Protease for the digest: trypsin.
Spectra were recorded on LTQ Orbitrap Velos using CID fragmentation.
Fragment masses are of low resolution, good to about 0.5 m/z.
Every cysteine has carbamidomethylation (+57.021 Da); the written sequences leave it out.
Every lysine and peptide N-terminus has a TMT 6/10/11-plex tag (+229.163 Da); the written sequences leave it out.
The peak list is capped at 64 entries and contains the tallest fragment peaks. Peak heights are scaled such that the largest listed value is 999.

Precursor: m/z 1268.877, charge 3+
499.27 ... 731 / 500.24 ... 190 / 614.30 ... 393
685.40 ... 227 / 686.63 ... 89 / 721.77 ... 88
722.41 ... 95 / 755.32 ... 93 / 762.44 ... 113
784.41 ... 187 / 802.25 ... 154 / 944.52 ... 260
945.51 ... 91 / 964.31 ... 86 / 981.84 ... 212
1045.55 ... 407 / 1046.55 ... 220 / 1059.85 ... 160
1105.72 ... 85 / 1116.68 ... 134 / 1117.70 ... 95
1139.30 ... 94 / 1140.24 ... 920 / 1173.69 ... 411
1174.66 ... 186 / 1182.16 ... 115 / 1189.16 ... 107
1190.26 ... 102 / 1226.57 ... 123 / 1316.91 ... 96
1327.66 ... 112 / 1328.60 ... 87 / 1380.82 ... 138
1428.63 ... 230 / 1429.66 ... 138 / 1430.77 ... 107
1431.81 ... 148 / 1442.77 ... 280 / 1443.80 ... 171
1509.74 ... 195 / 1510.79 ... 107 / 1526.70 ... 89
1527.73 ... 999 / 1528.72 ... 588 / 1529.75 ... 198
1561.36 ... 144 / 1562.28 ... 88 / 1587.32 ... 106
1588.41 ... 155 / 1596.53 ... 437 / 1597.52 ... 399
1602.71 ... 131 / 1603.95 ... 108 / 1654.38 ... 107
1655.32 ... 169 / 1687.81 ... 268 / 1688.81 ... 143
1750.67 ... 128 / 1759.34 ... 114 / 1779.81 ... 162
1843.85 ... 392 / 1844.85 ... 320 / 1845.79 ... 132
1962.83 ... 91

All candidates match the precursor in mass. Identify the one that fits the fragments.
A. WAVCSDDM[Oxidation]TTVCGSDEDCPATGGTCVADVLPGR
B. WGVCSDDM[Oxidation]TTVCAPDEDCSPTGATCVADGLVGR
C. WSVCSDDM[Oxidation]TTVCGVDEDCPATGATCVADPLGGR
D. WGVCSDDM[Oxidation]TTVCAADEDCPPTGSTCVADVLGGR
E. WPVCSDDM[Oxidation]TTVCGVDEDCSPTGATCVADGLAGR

Pick C, WSVCSDDM[Oxidation]TTVCGVDEDCPATGATCVADPLGGR. For the b and y ions, the match counts are 2 for A, 0 for B, 24 for C, 1 for D and 1 for E.

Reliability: confident
Fragment annotation: 499.27: y5; 500.24: y5 M+1; 614.30: y6; 685.40: y7; 762.44: b4; 784.41: y8; 802.25: y16^2; 944.52: y9; 945.51: y9 M+1; 981.84: y19^2; 1045.55: y10; 1046.55: y10 M+1; 1059.85: y21^2; 1116.68: y11; 1117.70: y11 M+1; 1173.69: y12; 1174.66: y12 M+1; 1182.16: b18^2; 1189.16: y23^2; 1226.57: b8; 1316.91: b21^2; 1327.66: b9 or y14-H2O; 1380.82: b23^2; 1428.63: b10; 1429.66: b10 M+1; 1442.77: y15; 1443.80: y15 M+1; 1509.74: b11-H2O; 1510.79: b11-H2O M+1; 1527.73: b11; 1528.72: b11 M+1; 1587.32: b27-H2O^2; 1596.53: b27^2; 1687.81: b12; 1688.81: b12 M+1; 1843.85: b14; 1844.85: b14 M+1